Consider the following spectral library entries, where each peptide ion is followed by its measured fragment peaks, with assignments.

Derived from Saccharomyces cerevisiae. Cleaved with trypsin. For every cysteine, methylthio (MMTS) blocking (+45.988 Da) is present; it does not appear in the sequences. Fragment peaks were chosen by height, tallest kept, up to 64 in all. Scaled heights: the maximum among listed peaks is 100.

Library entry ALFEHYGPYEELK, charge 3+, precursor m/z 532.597
102.055  11 = E immonium
110.072  48 = H immonium
120.081  42 = F immonium
129.103  22 = y1-H2O
130.087  17 = y1-NH3
136.076  17 = Y immonium
147.114  28 = y1
157.134  100 = a2
158.093  4
159.093  4
170.061  4
175.120  10
183.150  5
185.129  19 = b2
187.145  5
197.129  6
204.135  6
215.140  19
221.130  10
249.097  6
249.126  6
260.199  17 = y2
267.110  10 = int(EH)
273.135  7
301.127  9
302.147  16
319.164  7
371.230  5 = y3-H2O
389.241  5 = y3
396.170  4 = int(FEH-H2O)
414.179  24 = int(FEH)
489.281  16
515.296  7
516.281  10
518.285  4 = y4
549.251  4
568.276  11 = y9++
568.779  36
577.246  8 = int(FEHY)
624.299  6
633.303  9
639.334  5
654.382  4
681.348  4 = y5
689.317  5
706.834  19
763.374  7
768.378  11
778.401  9 = y6
801.330  4
819.409  4
835.421  22 = y7
836.424  29
876.357  4
877.370  6
881.464  5
998.487  21 = y8
999.487  30
1024.434  6
1135.543  5 = y9
1136.540  8
1152.475  5
1153.473  11
1266.564  5
Match probability: 99%

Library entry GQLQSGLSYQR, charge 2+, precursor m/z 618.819
101.071  44 = Q immonium
110.072  18
129.103  68
130.087  35
136.076  34 = Y immonium
141.103  40
147.113  52
169.062  23 = b2-NH3
169.099  22
175.120  20 = y1
186.088  72 = b2
199.181  35
226.120  37
508.253  16
524.593  17
553.280  27 = y4
558.284  28
558.625  24
572.961  45
573.296  57
573.630  46
579.952  18
580.290  20
581.964  23
582.298  28
582.622  23
588.625  16
594.300  37
594.630  66
594.965  30
595.295  21
596.644  26
596.977  56
597.309  26
603.299  24
603.633  28
697.349  22
723.378  30 = y6
737.360  16
737.863  17
746.378  36
746.880  38
772.391  29
778.386  17
779.882  19
780.365  16
786.883  20
788.901  23
801.402  18
804.447  26
807.406  20
807.918  18
810.414  100 = y7
830.412  16
833.913  23
842.407  19
842.911  29
858.944  19
859.450  32
891.426  17
935.492  21
938.474  57 = y8
1009.448  23
1051.568  36 = y9
Match probability: 99%

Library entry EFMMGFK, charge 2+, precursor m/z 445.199
104.053  18 = M immonium
120.081  7 = F immonium
129.103  27 = y1-H2O
130.087  30 = y1-NH3
136.076  45
141.067  3
147.067  4
147.113  20 = y1
149.046  14
158.094  7
169.061  4
225.045  5
231.115  7
249.126  4 = a2
254.151  9
282.143  7
341.020  44
351.205  12 = y3
359.031  41
390.152  4 = b3-H2O
410.199  9
410.531  8
422.692  7
425.205  9
425.540  8
425.873  5
427.858  4
429.090  3
433.533  5
433.867  5
439.542  3
453.692  5
471.201  3
479.715  5
482.247  12 = y4
493.712  18
494.206  13
508.224  4
508.731  6
509.228  10
514.224  6
514.716  14
517.740  5
523.228  100
528.226  5
528.721  5
537.229  14
545.751  5
546.243  6
550.756  3
564.763  10
570.764  4
571.262  8
574.280  6
579.772  19
593.774  4
594.268  3
600.797  4
601.291  4
602.291  7
602.777  8
609.802  4
610.301  5
613.290  8 = y5
Match probability: 99%

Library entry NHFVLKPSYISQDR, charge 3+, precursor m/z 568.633
101.071  11 = Q immonium
104.053  7
110.072  39 = H immonium
120.081  11 = F immonium
129.103  100
130.087  9
136.076  44 = Y immonium
147.114  16
157.097  7 = int(PS-CO)
159.114  10
169.134  19
171.150  7
175.120  22 = y1
183.114  9 = int(IS-H2O)
183.150  12
185.094  10 = int(PS)
201.124  25 = int(IS)
211.146  8
217.139  18
224.114  7 = a2
226.122  9
234.147  9
235.083  37 = b2-NH3
242.188  11 = int(LK)
247.146  10 = int(FV)
249.161  13 = int(YI-CO)
251.152  7
252.110  48 = b2
274.188  7
277.157  10 = int(YI)
341.223  8
382.153  9 = b3-NH3
399.181  23 = b3
438.274  15
464.755  24
481.217  8 = b4-NH3
483.242  20 = y8++
498.246  15 = b4
505.238  36 = y4
513.280  46
529.289  9
530.958  7
538.293  9
547.287  9 = y9++
551.279  10
557.284  13
562.969  8
595.214  10
601.328  11
611.332  13 = b5
618.324  27 = y5
708.308  14
726.899  9 = y12++
727.402  14 = y12++ isotope
743.415  7
760.376  7
781.387  23 = y6
831.449  8
858.331  10
868.413  29 = y7
893.377  29
928.499  35
965.472  61 = y8
1024.422  8
Match probability: 99%